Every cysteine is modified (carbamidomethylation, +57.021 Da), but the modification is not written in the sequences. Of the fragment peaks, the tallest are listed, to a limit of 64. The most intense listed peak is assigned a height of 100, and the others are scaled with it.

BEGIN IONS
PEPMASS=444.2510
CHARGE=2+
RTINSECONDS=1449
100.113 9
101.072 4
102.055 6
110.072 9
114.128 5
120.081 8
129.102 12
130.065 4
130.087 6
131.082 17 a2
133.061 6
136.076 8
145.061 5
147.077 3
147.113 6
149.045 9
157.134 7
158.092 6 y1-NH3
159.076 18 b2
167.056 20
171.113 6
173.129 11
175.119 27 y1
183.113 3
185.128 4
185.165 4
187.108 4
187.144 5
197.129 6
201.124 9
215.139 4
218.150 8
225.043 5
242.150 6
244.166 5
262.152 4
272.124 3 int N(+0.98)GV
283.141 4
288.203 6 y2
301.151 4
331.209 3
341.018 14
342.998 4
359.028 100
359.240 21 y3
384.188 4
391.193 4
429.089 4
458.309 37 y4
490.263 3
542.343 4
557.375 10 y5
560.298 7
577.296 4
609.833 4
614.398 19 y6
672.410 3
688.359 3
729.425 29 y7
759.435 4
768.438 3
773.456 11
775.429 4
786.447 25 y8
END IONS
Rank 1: TGN(+0.98)GVVALR
Certainty: 0.99
Other candidates: nothing close
Elemental formula: C37H66N12O13; Calculated mass: 886.4872 Da; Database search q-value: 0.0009; Species: Mycobacterium tuberculosis; Neutral mass: 886.487 Da

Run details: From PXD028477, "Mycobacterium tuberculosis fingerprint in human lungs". The study covers Homo sapiens and Mycobacterium tuberculosis H37Rv. Sample conditions: material: exhaled breath condensate; extract: total protein, trypsin digest. Protease for the digest: trypsin. MS instrument: Q Exactive HF-X.